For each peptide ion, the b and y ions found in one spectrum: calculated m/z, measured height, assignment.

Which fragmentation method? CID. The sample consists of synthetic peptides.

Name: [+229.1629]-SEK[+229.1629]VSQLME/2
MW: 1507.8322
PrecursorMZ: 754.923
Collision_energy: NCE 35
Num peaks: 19
279.101 10 y2
317.202 20 b1
446.245 50 b2
451.789 90 b4^2+
495.305 110 b5^2+
520.244 10 y4
559.335 599 b6^2+
596.826 10 y8^2+
607.276 50 y5
615.877 999 b7^2+
681.397 669 b8^2+
706.344 50 y6
803.503 40 b3
902.571 60 b4
989.603 40 b5
1063.602 60 y7
1117.662 60 b6
1192.645 20 y8
1230.746 30 b7

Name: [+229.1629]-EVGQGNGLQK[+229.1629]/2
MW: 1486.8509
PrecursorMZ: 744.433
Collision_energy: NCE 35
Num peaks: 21
359.213 849 b1
376.276 559 y1
458.281 460 b2
487.285 160 y7^2+
504.334 390 y2
515.303 260 b3
515.796 80 y8^2+
565.330 40 y9^2+
617.418 110 y3
643.361 480 b4
674.440 390 y4
700.383 290 b5
788.483 200 y5
814.426 330 b6
845.504 679 y6
871.447 160 b7
973.563 140 y7
984.531 390 b8
1030.584 999 y8
1112.590 460 b9
1129.653 679 y9

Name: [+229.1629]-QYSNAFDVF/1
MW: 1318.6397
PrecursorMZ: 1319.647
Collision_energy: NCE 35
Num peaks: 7
521.292 40 b2
608.324 40 b3
722.367 110 b4
793.404 160 b5
940.473 180 b6
1055.500 999 b7
1154.568 629 b8

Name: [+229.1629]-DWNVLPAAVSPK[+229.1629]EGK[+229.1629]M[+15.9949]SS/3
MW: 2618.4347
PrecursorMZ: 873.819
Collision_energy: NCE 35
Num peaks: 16
345.197 111 b1
645.319 333 b3
669.379 444 y8^2+
712.895 222 y9^2+
744.388 666 b4
754.397 111 y5
857.472 999 b5
881.992 444 y13^2+
933.530 333 b13^2+
938.534 333 y14^2+
1096.599 222 b8
1138.130 222 y17^2+
1195.667 333 b9
1282.699 111 b10
1337.750 222 y8
1424.782 111 y9

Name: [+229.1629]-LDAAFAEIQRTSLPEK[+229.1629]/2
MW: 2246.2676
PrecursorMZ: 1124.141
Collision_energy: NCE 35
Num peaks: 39
343.254 36 b1
376.276 309 y1
458.281 182 b2
505.318 18 y2
529.318 73 b3
600.355 164 b4
602.371 563 y3
650.893 73 y9^2+
715.455 109 y4
723.401 36 b11^2+
747.424 127 b5
750.933 36 y11^2+
766.917 109 b12^2+
802.487 145 y5
818.461 127 b6
823.459 145 b13^2+
824.467 73 y12^2+
871.986 109 b14^2+
895.504 999 y14^2+
903.535 127 y6
936.507 218 b15^2+
947.504 272 b7
953.018 164 y15^2+
1059.636 818 y7
1060.588 509 b8
1187.695 127 y8
1188.646 145 b9
1300.779 218 y9
1344.747 109 b10
1429.821 73 y10
1445.795 91 b11
1500.858 145 y11
1532.827 109 b12
1645.911 618 b13
1647.927 145 y12
1718.964 109 y13
1790.001 200 y14
1872.006 291 b15
1905.028 54 y15

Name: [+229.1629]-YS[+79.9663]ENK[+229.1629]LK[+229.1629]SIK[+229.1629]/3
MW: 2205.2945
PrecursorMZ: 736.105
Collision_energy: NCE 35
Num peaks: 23
376.276 519 y1
393.234 160 b1
467.328 280 y4^2+
489.360 140 y2
523.871 170 y5^2+
560.232 80 b2
576.392 310 y3
580.791 180 b5^2+
637.333 170 b6^2+
689.274 260 b3
702.499 270 y6^2+
759.521 799 y7^2+
803.317 120 b4
815.962 240 b7^2+
824.042 999 y8^2+
859.478 260 b8^2+
907.541 210 y9^2+
916.020 150 b9^2+
933.650 160 y4
1046.734 100 y5
1160.575 60 b5
1273.659 40 b6
1403.992 10 y6

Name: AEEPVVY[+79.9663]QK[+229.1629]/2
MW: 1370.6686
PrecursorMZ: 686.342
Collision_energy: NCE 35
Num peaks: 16
330.130 20 b3
376.276 80 y1
423.720 40 y4^2+
473.254 30 y5^2+
504.334 120 y2
521.780 999 y6^2+
526.251 110 b5
586.302 170 y7^2+
625.319 170 b6
650.823 30 y8^2+
747.364 300 y3
846.432 240 y4
868.349 70 b7
945.501 20 y5
996.407 50 b8
1042.554 70 y6

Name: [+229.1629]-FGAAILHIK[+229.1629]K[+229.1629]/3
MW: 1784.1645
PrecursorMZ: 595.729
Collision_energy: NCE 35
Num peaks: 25
188.642 24 y1^2+
367.270 292 y2^2+
376.276 634 y1
377.239 219 b1
423.812 840 y3^2+
434.260 402 b2
470.284 475 b7^2+
492.342 816 y4^2+
505.297 999 b3
526.826 171 b8^2+
548.884 305 y5^2+
576.334 840 b4
605.426 85 y6^2+
640.945 158 y7^2+
676.463 195 y8^2+
689.418 463 b5
704.974 439 y9^2+
705.455 877 b9^2+
733.534 524 y2
802.502 597 b6
846.618 231 y3
939.561 231 b7
983.677 134 y4
1052.645 49 b8
1096.761 37 y5